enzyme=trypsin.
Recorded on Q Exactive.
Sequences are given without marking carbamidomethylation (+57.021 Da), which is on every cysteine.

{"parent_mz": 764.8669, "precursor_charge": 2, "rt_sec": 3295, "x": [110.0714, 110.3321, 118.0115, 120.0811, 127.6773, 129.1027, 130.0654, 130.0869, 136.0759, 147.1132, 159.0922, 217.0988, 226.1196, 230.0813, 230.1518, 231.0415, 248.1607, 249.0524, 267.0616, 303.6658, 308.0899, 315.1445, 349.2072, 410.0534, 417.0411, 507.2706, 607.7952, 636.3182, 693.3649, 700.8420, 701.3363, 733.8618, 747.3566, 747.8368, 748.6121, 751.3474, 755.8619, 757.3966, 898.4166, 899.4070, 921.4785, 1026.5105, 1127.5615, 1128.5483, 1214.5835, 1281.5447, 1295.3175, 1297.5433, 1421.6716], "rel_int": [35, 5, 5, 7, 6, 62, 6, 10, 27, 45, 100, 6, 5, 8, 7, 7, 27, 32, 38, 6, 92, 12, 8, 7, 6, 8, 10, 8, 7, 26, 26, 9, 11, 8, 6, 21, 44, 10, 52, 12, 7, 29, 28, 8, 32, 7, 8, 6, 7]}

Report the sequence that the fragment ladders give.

A neutral mass of 1527.719 Da follows from the precursor at m/z 764.8669 with charge 2+.

y series, reading in from the C-terminus, initial value water plus a proton (19.018):
y1 147.1132: +128.0954 = K
y2 248.1607: +101.0475 = T
y3 349.2072: +101.0465 = T
y5 507.2706: +158.0634 = perhaps A + S, or G + T (order unknown)
y6 636.3182: +129.0476 = E
y7 751.3474: +115.0292 = D
y8 898.4166: +147.0692 = F
y9 1026.5105: +128.0939 = K
y10 1127.5615: +101.0510 = T
y11 1214.5835: +87.0220 = S
From the last y ion to the whole peptide (MH+): 314.14 = perhaps Q + W (order unknown)

What the steps support is (314.14 Da)STKFDE(158.0634 Da)TTK; they leave the rest open.

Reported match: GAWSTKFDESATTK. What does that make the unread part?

- GAW: calculated 314.138, observed 314.14
- SA: calculated 158.069, observed 158.0634
The peptide's calculated mass is 1527.721 Da.

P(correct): 0.99
Annotated peaks:
- imm(W), 159.09
- y1-H2O+, 129.10
- y8+, 898.42
- y1+, 147.11
- p-H2O++, 755.86
- y11+, 1214.58
- y9+, 1026.51
- y10+, 1127.56
- y2+, 248.16
- y12++, 700.84
- y7+, 751.35
- b3+, 315.14
- y11++, 607.80
- y1-NH3+, 130.09
- y6+, 636.32
- y3+, 349.21
- y5+, 507.27
- y2-H2O+, 230.15
- imm(F), 120.08